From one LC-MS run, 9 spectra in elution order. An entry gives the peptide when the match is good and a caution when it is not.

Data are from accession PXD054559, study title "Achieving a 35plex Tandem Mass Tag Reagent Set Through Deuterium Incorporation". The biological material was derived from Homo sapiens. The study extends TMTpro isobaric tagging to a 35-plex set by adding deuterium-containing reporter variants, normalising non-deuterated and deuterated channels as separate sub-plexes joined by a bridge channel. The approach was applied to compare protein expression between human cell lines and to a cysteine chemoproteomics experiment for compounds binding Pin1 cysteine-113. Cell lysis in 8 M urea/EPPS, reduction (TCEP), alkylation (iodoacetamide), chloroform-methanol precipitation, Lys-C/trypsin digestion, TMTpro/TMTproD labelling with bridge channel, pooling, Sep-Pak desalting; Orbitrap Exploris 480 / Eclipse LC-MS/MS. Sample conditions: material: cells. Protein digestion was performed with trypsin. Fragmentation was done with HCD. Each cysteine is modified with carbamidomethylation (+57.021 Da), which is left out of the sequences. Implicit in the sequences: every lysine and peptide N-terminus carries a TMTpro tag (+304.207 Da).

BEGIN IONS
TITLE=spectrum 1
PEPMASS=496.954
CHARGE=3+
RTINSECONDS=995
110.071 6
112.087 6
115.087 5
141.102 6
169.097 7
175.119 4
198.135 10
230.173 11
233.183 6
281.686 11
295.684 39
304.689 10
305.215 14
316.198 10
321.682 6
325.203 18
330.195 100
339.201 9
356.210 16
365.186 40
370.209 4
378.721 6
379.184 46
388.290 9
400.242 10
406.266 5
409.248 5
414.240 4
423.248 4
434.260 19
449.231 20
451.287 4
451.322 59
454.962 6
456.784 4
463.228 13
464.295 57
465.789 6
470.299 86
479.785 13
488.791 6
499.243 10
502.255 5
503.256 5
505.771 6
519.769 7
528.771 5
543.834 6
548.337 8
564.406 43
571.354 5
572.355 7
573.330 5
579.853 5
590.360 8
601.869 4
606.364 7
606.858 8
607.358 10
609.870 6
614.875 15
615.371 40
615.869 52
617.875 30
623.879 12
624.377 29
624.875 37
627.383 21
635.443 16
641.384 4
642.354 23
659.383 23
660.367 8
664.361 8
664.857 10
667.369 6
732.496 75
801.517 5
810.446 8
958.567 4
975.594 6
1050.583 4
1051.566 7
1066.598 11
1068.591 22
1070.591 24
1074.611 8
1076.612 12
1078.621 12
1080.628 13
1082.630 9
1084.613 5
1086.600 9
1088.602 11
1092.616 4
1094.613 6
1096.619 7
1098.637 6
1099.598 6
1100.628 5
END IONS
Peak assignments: no assignments
Ranked matches: unidentified
Neutral mass: 1487.840 Da

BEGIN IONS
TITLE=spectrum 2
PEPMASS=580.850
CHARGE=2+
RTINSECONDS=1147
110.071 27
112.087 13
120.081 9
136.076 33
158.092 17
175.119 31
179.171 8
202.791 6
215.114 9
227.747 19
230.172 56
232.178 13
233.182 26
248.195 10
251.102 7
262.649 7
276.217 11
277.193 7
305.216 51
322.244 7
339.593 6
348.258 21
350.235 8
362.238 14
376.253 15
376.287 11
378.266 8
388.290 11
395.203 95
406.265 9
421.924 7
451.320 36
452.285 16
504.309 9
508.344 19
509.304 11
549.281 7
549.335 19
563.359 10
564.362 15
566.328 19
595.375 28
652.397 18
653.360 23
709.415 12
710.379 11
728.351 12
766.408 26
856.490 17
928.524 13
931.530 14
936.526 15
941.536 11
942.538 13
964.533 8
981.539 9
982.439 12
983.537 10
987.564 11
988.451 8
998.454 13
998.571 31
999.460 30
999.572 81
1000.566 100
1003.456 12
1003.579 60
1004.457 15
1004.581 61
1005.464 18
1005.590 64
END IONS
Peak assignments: no assignments
Ranked matches: none found
Neutral mass: 1159.685 Da

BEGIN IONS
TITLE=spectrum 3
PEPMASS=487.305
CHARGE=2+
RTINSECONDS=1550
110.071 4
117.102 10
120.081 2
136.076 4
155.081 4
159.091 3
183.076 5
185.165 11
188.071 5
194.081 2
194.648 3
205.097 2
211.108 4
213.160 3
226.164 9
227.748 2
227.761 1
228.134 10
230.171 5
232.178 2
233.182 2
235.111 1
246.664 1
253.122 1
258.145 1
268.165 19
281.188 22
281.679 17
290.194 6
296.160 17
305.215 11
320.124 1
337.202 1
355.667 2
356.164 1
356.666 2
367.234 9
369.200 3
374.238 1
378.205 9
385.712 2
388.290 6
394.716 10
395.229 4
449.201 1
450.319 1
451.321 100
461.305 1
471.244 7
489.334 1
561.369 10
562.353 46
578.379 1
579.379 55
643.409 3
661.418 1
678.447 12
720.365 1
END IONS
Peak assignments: no assignments
Ranked matches: unidentified
Neutral mass: 972.595 Da

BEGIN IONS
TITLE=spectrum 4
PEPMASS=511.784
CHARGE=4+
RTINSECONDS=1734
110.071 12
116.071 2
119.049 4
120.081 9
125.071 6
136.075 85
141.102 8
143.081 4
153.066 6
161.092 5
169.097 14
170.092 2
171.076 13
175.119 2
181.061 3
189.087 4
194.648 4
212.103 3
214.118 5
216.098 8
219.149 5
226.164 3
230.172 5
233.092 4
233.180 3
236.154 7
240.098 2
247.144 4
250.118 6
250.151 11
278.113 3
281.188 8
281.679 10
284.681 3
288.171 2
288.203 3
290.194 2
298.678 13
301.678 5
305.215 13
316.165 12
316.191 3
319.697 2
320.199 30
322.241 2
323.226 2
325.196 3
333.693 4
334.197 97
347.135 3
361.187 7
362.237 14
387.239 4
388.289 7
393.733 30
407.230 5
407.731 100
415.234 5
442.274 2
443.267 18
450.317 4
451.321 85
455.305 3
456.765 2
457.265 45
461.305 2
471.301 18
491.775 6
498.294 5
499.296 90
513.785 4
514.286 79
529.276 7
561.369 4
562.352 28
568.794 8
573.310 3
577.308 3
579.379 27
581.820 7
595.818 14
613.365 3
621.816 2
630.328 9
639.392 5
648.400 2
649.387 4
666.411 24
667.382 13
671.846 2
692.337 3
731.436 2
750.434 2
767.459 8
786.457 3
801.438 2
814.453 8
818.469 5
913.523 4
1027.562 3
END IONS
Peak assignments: no assignments
Ranked matches: no peptide assigned
Neutral mass: 2043.107 Da

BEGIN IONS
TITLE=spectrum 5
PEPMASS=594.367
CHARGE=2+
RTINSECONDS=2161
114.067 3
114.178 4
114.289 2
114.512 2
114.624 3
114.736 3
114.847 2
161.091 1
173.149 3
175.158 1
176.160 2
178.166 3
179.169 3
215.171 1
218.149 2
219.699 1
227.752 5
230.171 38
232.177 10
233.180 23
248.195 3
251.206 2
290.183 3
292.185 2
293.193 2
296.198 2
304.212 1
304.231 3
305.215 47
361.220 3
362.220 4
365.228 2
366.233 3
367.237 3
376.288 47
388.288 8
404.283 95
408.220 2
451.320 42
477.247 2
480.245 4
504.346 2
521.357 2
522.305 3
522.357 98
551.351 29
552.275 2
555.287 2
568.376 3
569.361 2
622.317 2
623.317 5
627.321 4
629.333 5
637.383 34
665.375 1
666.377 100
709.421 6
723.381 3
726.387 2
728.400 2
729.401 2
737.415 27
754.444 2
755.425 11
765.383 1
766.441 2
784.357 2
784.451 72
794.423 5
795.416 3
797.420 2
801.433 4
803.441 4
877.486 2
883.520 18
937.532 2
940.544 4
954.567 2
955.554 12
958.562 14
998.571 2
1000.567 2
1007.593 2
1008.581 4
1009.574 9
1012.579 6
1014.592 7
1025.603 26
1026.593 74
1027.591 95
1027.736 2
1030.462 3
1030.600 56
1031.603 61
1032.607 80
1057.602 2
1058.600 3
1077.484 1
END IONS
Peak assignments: no assignments
Ranked matches: none found
Neutral mass: 1186.719 Da

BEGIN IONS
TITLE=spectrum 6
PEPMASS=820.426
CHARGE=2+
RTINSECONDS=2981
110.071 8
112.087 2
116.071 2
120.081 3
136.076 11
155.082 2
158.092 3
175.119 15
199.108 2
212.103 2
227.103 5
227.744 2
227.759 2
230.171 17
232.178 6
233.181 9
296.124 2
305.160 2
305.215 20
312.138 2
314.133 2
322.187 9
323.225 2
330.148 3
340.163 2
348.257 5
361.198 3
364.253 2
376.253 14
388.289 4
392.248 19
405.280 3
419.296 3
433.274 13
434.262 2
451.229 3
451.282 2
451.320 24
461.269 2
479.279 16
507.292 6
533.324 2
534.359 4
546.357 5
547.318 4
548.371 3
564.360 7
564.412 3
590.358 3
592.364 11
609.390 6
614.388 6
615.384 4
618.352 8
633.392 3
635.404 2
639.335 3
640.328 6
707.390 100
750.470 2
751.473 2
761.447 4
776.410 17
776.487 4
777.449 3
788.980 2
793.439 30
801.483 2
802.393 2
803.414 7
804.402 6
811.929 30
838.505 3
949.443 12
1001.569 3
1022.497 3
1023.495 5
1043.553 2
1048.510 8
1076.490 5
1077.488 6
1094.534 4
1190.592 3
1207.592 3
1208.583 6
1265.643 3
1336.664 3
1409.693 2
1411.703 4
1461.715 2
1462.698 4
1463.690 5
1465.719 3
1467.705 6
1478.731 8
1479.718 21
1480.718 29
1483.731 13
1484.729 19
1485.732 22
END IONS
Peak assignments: 175.119 -> y1+ +R, 322.187 -> y2+ +F, 451.229 -> y3+ +E, 1022.497 -> y8+, 433.274 -> b1+ +Q, 547.318 -> b2+ +N, 618.352 -> b3+ +A, 1465.719 -> b10+, 158.092 -> y1-NH3+, 305.160 -> y2-NH3+, 1043.553 -> b7-NH3+, 405.280 -> a1+, 590.358 -> a3+, 112.087 -> immonium R-NH3, 120.081 -> immonium F, 305.215 -> cleaved tag
Ranked matches:
1. QNAPMTLEEFR | 0.70
Neutral mass: 1638.837 Da

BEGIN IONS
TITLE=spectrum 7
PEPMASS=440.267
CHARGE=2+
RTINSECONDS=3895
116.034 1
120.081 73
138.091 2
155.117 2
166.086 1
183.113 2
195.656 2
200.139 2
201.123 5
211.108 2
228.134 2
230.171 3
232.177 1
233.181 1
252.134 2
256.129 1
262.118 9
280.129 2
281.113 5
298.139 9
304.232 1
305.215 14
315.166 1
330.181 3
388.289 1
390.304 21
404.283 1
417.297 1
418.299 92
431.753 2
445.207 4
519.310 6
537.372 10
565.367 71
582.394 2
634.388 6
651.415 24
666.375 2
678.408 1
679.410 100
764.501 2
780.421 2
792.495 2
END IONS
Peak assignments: no assignments
Ranked matches: unknown
Neutral mass: 878.519 Da

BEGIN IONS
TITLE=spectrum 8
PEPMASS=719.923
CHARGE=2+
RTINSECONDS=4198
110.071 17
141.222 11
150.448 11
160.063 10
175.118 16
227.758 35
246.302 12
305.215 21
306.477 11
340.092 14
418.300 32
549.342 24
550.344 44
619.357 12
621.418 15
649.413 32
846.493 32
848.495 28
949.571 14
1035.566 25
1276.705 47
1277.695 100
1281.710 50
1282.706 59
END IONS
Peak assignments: no assignments
Ranked matches: unidentified
Neutral mass: 1437.831 Da

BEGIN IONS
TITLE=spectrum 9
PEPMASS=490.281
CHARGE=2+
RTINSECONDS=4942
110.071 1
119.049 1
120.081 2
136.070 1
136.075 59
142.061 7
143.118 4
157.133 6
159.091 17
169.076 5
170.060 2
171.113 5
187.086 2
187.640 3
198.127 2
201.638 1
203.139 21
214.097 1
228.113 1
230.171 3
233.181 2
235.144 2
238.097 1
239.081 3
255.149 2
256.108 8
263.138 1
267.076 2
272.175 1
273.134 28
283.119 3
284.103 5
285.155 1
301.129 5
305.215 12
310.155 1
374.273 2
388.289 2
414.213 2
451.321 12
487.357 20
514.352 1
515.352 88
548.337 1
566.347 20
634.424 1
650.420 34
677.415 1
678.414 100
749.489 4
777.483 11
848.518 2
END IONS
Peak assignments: no assignments
Ranked matches: unassigned
Neutral mass: 978.547 Da